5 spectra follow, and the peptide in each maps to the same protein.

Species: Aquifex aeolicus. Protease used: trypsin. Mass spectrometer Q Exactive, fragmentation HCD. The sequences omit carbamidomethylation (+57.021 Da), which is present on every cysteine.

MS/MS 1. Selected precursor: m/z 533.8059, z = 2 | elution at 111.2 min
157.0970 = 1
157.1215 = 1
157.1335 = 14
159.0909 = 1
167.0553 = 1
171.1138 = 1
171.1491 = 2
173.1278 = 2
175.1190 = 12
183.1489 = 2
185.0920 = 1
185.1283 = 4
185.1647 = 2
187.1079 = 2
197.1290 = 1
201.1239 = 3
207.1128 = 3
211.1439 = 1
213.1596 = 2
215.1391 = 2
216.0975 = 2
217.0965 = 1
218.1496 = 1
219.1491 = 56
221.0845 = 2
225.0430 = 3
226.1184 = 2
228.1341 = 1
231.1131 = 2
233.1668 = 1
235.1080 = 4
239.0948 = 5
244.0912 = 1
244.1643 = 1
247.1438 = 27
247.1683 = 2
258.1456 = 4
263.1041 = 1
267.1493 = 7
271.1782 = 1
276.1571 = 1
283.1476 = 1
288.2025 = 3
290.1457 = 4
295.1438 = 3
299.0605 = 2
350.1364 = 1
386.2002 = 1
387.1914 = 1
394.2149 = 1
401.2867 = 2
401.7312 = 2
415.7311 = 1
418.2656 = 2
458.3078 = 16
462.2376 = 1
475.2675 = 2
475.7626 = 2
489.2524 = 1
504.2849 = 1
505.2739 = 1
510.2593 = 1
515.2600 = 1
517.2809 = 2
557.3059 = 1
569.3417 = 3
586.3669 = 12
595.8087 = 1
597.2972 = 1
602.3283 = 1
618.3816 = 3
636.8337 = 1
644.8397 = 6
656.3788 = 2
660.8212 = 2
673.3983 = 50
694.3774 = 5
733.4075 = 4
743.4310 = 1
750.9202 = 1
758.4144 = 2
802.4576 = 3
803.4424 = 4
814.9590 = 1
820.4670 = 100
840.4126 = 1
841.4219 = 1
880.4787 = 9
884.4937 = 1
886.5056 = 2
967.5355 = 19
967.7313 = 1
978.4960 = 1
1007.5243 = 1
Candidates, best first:
#1 VFFSQGILR: firm, 99%
Annotation: {"175.1190": "y1 +R", "288.2025": "y2 +L", "401.2867": "y3 +I", "458.3078": "y4 +G", "586.3669": "y5 +Q", "673.3983": "y6 +S", "820.4670": "y7 +F", "967.5355": "y8 +F", "247.1438": "b2 +VF", "394.2149": "b3 +F", "271.1782": "y2-NH3", "569.3417": "y5-NH3", "656.3788": "y6-NH3", "802.4576": "y7-H2O", "803.4424": "y7-NH3", "401.7312": "y7-H2O++", "475.2675": "y8-H2O++", "475.7626": "y8-NH3++", "219.1491": "a2", "171.1138": "int(GI)", "207.1128": "int(FS-CO)", "216.0975": "int(SQ)", "217.0965": "int(FS-H2O)", "235.1080": "int(FS)", "267.1493": "int(FF-CO)", "295.1438": "int(FF)", "386.2002": "int(SQGI)"}

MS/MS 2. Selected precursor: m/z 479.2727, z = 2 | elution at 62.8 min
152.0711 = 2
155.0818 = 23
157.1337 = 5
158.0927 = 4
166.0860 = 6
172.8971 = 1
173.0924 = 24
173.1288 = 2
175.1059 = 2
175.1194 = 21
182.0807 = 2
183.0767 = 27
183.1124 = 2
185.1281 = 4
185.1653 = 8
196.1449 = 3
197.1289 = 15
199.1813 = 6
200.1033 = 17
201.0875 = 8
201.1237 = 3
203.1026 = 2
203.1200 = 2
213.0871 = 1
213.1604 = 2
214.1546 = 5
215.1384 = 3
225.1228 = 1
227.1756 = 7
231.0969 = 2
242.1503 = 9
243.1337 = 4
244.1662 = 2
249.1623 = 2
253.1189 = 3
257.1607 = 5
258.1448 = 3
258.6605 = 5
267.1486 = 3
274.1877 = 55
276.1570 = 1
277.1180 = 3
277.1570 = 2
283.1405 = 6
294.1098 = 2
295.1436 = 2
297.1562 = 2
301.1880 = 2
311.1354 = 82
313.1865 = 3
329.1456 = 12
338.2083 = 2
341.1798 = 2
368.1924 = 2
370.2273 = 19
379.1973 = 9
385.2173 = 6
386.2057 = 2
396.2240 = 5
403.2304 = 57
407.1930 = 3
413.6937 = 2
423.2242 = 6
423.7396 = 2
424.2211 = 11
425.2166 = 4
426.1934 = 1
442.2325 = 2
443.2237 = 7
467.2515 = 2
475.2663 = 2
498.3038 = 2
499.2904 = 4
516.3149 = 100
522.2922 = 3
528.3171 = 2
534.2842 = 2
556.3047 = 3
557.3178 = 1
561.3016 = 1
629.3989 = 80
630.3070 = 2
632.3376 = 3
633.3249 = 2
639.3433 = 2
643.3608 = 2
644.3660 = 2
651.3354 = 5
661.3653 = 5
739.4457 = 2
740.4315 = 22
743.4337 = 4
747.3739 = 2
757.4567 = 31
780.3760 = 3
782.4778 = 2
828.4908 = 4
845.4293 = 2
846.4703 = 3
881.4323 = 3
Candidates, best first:
#1 EAQLLEVR: firm, 99%
Annotation: {"175.1194": "y1 +R", "274.1877": "y2 +V", "403.2304": "y3 +E", "516.3149": "y4 +L", "258.6605": "y4++", "629.3989": "y5 +L", "757.4567": "y6 +Q", "828.4908": "y7 +A", "201.0875": "b2 +EA", "329.1456": "b3 +Q", "442.2325": "b4 +L", "158.0927": "y1-NH3", "257.1607": "y2-NH3", "385.2173": "y3-H2O", "386.2057": "y3-NH3", "498.3038": "y4-H2O", "499.2904": "y4-NH3", "739.4457": "y6-H2O", "740.4315": "y6-NH3", "370.2273": "y6-H2O++", "183.0767": "b2-H2O", "311.1354": "b3-H2O", "424.2211": "b4-H2O", "173.0924": "a2", "199.1813": "int(LL-CO)", "200.1033": "int(AQ)", "214.1546": "int(QL-CO)", "215.1384": "int(LE-CO)", "225.1228": "int(LE-H2O)", "227.1756": "int(LL)", "242.1503": "int(QL)", "243.1337": "int(LE)", "313.1865": "int(AQL)"}

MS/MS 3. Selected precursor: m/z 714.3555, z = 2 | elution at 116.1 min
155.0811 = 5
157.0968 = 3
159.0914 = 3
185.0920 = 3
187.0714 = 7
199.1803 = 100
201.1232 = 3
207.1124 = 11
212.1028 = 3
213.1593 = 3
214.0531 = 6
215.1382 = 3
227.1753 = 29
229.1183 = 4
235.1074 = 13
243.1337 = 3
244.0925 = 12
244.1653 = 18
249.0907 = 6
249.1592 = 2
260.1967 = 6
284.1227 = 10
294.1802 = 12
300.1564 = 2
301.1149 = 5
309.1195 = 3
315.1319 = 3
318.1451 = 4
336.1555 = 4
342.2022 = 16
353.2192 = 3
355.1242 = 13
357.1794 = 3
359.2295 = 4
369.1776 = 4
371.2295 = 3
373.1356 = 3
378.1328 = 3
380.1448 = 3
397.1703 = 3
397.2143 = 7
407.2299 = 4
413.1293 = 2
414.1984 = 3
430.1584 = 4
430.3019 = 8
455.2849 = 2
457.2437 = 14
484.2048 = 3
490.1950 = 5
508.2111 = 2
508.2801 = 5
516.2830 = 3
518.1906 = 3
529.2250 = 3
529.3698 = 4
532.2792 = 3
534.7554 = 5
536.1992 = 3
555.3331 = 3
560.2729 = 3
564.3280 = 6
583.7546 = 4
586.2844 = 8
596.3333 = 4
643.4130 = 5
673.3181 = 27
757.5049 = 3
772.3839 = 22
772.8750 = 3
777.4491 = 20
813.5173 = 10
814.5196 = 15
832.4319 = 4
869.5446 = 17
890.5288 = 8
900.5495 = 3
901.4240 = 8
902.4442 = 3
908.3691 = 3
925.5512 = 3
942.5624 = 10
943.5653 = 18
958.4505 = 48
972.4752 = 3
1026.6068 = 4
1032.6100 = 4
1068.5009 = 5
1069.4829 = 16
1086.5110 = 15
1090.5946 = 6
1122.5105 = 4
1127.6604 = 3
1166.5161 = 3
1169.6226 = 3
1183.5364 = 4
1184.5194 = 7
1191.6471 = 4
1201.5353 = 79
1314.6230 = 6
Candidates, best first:
#1 LIDQGEVSEYFK: firm, 99%
Annotation: {"294.1802": "y2 +FK", "457.2437": "y3 +Y", "586.2844": "y4 +E", "673.3181": "y5 +S", "772.3839": "y6 +V", "901.4240": "y7 +E", "958.4505": "y8 +G", "1086.5110": "y9 +Q", "1201.5353": "y10 +D", "1314.6230": "y11 +I", "227.1753": "b2 +LI", "342.2022": "b3 +D", "1068.5009": "y9-H2O", "1069.4829": "y9-NH3", "534.7554": "y9-H2O++", "1183.5364": "y10-H2O", "1184.5194": "y10-NH3", "199.1803": "a2", "187.0714": "int(GE)", "201.1232": "int(ID-CO)", "229.1183": "int(ID)", "244.0925": "int(DQ)", "301.1149": "int(DQG)", "315.1319": "int(QGE)", "380.1448": "int(SEY)", "414.1984": "int(IDQG)", "430.1584": "int(DQGE)"}
Apparently also in the isolation window: YATM[+15.9949]EGLNVGLIK (2+), giving b2 235.1074, y2 260.1967, b3 336.1555, y4 430.3019, y5 529.3698, y6 643.4130, y8 813.5173, y9 942.5624

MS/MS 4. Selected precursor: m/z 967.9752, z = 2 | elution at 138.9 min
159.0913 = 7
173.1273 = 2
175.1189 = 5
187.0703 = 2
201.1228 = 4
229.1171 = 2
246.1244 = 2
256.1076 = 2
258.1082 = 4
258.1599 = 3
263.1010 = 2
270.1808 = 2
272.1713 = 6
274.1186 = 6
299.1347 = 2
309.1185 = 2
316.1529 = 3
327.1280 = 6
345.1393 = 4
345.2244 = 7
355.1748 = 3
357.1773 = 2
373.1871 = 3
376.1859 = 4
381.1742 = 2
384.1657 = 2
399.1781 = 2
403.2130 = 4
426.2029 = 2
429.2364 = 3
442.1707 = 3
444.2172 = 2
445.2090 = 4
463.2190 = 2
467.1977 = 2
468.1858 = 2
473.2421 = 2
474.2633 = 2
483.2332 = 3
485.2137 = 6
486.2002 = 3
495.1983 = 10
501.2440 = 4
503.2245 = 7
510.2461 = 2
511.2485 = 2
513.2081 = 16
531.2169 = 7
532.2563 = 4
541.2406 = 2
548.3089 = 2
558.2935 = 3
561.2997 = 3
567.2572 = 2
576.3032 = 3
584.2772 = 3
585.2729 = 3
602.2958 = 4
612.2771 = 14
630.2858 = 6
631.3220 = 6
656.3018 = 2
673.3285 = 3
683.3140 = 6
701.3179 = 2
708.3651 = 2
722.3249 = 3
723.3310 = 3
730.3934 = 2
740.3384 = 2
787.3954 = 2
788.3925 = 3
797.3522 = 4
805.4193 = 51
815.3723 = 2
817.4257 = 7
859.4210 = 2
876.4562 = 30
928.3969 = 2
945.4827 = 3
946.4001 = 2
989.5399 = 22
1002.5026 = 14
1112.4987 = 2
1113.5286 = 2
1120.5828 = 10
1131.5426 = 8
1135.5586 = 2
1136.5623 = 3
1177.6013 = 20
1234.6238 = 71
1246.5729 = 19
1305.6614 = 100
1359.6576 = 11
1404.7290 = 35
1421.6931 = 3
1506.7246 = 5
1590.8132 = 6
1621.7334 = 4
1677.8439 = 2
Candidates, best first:
#1 EGASWVAGGMLAPFSEGLR: firm, 99%
Annotation: {"175.1189": "y1 +R", "345.2244": "y3 +GL", "474.2633": "y4 +E", "561.2997": "y5 +S", "708.3651": "y6 +F", "805.4193": "y7 +P", "876.4562": "y8 +A", "989.5399": "y9 +L", "1120.5828": "y10 +M", "1177.6013": "y11 +G", "1234.6238": "y12 +G", "1305.6614": "y13 +A", "1404.7290": "y14 +V", "1590.8132": "y15 +W", "1677.8439": "y16 +S", "187.0703": "b2 +EG", "258.1082": "b3 +A", "345.1393": "b4 +S", "531.2169": "b5 +W", "630.2858": "b6 +V", "701.3179": "b7 +A", "815.3723": "b9 +GG", "946.4001": "b10 +M", "788.3925": "y7-NH3", "859.4210": "y8-NH3", "327.1280": "b4-H2O", "513.2081": "b5-H2O", "612.2771": "b6-H2O", "683.3140": "b7-H2O", "740.3384": "b8-H2O", "797.3522": "b9-H2O", "928.3969": "b10-H2O", "503.2245": "a5", "602.2958": "a6", "673.3285": "a7", "246.1244": "int(SW-CO)", "256.1076": "int(SW-H2O)", "274.1186": "int(SW)", "355.1748": "int(SWV-H2O)", "373.1871": "int(SWV)", "159.0913": "immonium W"}
Apparently also in the isolation window: LSLDFLDEGQSVVEMPR (2+), giving b2 201.1228, y2 272.1713, y3 403.2130, b4 429.2364, y4 532.2563, b5 576.3032, y5 631.3220, y6 730.3934, y7 817.4257, y8 945.4827, y9 1002.5026, y10 1131.5426, y11 1246.5729, y12 1359.6576, y13 1506.7246

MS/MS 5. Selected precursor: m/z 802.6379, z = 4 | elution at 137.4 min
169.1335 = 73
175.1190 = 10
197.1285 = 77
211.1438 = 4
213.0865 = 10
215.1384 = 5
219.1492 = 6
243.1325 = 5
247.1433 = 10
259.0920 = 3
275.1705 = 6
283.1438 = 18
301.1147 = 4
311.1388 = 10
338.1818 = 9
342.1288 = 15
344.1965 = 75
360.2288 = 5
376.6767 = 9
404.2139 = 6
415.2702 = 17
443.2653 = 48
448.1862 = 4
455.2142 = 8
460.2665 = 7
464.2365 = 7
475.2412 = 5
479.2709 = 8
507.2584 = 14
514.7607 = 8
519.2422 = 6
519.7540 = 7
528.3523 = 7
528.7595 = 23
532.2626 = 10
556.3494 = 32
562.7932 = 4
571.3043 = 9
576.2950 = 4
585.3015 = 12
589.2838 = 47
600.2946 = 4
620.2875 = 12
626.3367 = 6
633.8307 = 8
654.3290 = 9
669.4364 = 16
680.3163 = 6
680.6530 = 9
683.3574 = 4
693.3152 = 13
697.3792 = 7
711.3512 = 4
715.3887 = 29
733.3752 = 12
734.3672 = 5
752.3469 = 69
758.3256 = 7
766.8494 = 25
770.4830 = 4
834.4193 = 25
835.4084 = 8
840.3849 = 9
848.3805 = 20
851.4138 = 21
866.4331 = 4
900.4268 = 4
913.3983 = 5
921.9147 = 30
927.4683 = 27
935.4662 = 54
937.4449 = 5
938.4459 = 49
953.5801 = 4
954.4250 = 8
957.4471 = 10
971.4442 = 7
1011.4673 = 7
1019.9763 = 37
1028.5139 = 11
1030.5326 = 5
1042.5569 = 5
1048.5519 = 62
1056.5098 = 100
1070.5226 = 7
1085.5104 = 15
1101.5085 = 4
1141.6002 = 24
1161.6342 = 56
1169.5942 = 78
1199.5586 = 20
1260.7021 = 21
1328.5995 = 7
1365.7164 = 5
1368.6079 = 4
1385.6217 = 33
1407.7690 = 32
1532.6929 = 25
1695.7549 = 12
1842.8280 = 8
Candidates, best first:
#1 VGFRPGTPDELPVFYFGENFSVYGGHYR: firm, 99%
Annotation: {"175.1190": "y1 +R", "338.1818": "y2 +Y", "475.2412": "y3 +H", "532.2626": "y4 +G", "589.2838": "y5 +G", "752.3469": "y6 +Y", "376.6767": "y6++", "851.4138": "y7 +V", "938.4459": "y8 +S", "1085.5104": "y9 +F", "1199.5586": "y10 +N", "1328.5995": "y11 +E", "1385.6217": "y12 +G", "693.3152": "y12++", "1532.6929": "y13 +F", "766.8494": "y13++", "1695.7549": "y14 +Y", "848.3805": "y14++", "1842.8280": "y15 +F", "921.9147": "y15++", "971.4442": "y16++ +V", "1019.9763": "y17++ +P", "680.3163": "y17+++", "460.2665": "b4", "715.3887": "b7 +PGT", "927.4683": "b9 +PD", "464.2365": "b9++", "1056.5098": "b10 +E", "528.7595": "b10++", "1169.5942": "b11 +L", "585.3015": "b11++", "633.8307": "b12++ +P", "1365.7164": "b13 +V", "683.3574": "b13++", "1368.6079": "y12-NH3", "913.3983": "y15-NH3++", "1011.4673": "y17-NH3++", "697.3792": "b7-H2O", "519.7540": "b10-H2O++", "576.2950": "b11-H2O++", "1028.5139": "a10", "1141.6002": "a11", "169.1335": "int(PV-CO)", "197.1285": "int(PV)", "211.1438": "int(LP)", "213.0865": "int(PD)", "215.1384": "int(EL-CO)", "219.1492": "int(VF-CO)", "243.1325": "int(EL)", "247.1433": "int(VF)", "283.1438": "int(FY-CO)", "301.1147": "int(GEN)", "311.1388": "int(FY)", "342.1288": "int(PDE)", "344.1965": "int(PVF)", "455.2142": "int(PDEL)", "507.2584": "int(PVFY)", "654.3290": "int(PVFYF)", "711.3512": "int(PVFYFG)", "680.6530": "y17+++ 13C"}

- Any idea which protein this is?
  FAD dependent oxidoreductase domain-containing protein (aq_707, O66924).

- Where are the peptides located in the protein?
  EGASWVAGGMLAPFSEGLR (35-53), VFFSQGILR (82-90), EAQLLEVR (282-289), VGFRPGTPDELPVFYFGENFSVYGGHYR (290-317), LIDQGEVSEYFK (333-344).

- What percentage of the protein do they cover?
  Of the 353 residues in the protein, the peptides cover 76, or 22%.